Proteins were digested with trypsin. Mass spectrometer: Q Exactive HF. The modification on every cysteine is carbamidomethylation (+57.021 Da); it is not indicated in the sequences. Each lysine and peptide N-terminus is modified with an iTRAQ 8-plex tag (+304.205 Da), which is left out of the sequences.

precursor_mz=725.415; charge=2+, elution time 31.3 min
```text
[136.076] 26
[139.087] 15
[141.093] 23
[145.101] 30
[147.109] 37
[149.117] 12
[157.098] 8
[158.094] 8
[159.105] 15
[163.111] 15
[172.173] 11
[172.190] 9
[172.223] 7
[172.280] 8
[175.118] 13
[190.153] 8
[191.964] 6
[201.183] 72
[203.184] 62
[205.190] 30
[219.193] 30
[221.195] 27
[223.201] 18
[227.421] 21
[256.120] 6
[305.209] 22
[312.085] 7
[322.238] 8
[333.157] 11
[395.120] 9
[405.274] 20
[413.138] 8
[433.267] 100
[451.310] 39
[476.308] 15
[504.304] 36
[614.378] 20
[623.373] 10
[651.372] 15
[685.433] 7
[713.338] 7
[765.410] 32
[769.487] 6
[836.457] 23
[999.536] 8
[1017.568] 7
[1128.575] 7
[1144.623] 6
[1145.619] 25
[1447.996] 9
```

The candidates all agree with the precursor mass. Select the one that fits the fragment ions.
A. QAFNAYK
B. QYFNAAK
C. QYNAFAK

Answer: A (QAFNAYK). The b and y ion matches total 9 for A, 4 for B and 4 for C.

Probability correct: 0.99
Explained peaks: imm. Y at 136.076, cleaved tag at 305.209, a1 at 405.274, b1 at 433.267, y1 at 451.310, a2 at 476.308, b2 at 504.304, y2 at 614.378, a3 at 623.373, b3 at 651.372, b4 at 765.410, b5 at 836.457, b6 at 999.536, y6 at 1017.568